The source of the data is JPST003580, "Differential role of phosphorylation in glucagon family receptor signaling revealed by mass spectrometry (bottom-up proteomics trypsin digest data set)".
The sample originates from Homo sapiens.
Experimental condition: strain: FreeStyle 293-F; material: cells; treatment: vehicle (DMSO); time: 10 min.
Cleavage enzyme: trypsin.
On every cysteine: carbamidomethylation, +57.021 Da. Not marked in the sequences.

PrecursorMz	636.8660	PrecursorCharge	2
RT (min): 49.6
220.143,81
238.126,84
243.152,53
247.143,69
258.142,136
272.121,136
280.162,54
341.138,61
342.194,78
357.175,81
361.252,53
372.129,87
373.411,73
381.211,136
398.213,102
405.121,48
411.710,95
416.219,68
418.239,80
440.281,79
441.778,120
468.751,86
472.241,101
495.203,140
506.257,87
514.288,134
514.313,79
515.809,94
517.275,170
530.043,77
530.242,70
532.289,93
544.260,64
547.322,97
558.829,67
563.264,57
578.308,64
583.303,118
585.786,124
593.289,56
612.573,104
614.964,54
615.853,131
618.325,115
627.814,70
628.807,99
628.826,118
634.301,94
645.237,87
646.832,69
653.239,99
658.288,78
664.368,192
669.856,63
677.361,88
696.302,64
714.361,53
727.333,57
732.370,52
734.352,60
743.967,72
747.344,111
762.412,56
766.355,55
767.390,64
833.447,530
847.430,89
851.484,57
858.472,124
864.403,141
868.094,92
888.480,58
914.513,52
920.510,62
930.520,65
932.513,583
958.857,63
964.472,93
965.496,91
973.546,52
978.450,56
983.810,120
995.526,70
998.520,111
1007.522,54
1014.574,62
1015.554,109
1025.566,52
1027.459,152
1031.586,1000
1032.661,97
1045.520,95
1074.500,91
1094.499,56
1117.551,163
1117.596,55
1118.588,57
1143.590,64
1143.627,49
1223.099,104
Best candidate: LQVVASQWTLK, 0.99
Monoisotopic mass: 1271.7238 Da; Intensity explained: 25%; Cleavages seen: 5 of 10; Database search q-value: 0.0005; Species: Homo sapiens; Observed mass: 1271.717 Da
Assigned peaks: 258.14 internal VAS | 440.28 b4 | 547.32 y4 | 762.41 y6 | 833.45 y7 | 914.51 y8-H2O | 932.51 y8 | 995.53 b9-H2O | 1031.59 y9